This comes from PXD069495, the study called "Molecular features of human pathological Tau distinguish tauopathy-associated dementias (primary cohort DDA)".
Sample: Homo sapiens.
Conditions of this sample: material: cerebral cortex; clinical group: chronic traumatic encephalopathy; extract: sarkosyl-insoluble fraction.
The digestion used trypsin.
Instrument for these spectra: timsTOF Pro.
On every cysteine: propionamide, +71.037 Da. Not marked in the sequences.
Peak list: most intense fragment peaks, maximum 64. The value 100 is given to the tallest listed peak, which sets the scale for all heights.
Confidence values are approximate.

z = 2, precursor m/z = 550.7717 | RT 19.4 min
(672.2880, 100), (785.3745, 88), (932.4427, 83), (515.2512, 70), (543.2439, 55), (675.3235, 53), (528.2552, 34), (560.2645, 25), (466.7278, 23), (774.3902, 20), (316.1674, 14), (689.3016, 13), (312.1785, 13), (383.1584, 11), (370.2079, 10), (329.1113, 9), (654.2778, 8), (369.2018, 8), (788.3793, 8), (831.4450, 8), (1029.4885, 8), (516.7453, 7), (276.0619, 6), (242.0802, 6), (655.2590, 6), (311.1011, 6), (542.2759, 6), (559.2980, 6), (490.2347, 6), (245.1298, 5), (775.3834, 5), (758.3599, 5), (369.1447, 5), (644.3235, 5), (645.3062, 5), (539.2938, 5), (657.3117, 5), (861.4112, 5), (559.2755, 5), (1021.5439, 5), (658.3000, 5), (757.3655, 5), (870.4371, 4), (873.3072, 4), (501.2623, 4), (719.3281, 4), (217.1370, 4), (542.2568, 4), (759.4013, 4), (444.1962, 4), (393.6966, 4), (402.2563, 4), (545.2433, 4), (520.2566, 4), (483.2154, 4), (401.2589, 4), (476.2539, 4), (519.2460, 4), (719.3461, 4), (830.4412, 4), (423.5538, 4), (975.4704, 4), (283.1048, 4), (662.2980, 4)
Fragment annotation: y3 369.2018, y4 543.2439, y5 672.2880, y6 785.3745, y7 932.4427, y7++ 466.7278, y8 1029.4885, y8++ 515.2512, b3 316.1674, y5-H2O 654.2778, y5-NH3 655.2590, parent-NH3++ 542.2568, int(PF) 245.1298
Top hit: APFIECHGR - very high
Chemical formula: C48H73N15O13S; Monoisotopic mass: 1099.5233 Da; Share of listed intensity explained: 55%; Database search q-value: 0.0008; Observed mass: 1099.529 Da